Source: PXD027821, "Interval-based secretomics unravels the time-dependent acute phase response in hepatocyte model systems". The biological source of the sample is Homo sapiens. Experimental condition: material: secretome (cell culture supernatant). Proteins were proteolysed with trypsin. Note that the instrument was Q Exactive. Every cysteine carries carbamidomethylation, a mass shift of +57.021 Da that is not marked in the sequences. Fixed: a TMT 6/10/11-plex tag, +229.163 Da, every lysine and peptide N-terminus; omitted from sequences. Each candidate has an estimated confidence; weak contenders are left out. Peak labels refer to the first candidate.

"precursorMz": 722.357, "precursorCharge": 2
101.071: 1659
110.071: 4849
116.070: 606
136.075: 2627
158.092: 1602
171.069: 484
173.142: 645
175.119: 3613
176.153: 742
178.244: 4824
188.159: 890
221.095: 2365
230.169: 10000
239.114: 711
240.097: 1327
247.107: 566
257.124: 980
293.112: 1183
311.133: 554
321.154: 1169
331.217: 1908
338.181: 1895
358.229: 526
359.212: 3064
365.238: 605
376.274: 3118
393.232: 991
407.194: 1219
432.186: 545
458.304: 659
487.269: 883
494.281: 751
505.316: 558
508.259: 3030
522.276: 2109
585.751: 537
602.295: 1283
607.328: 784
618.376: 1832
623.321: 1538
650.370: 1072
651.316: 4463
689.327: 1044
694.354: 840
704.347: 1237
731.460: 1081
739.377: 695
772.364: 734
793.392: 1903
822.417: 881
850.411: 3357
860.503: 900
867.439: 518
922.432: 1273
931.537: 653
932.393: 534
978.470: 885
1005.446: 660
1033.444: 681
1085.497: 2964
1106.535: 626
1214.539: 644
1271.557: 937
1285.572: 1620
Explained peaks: y_1 +R = 175.119 | y_2 +Y = 338.181 | y_6 = 793.392 | y_7 +E = 922.432 | y_8 +Y = 1085.497 | b_1 +E = 359.212 | b_2 +Y = 522.276 | b_3 +E = 651.316 | b_5 +AQ = 850.411 | b_6 +Q = 978.470 | b_7 +Q = 1106.535 | y_1-NH3 = 158.092 | y_2-NH3 = 321.154 | b_4-H2O = 704.347 | a_1 = 331.217 | a_2 = 494.281 | a_3 = 623.321 | a_5 = 822.417 | imm(Q) = 101.071 | imm(Y) = 136.075 | cleaved tag = 230.169
Candidate sequences:
- EYEAQQQYR (confident)
PTMs: only the fixed ones
Elemental formula: C60[13C]4H95N16[15N]O21
Calculated mass: 1442.6993 Da
Intensity explained: 50%
Cleavages seen: 7 of 8
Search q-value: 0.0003
Protein: ATP-binding cassette sub-family F member 3 (ABCF3, Q9NUQ8)
Location: 426-434
Residues the ladder does not order: A4-Q5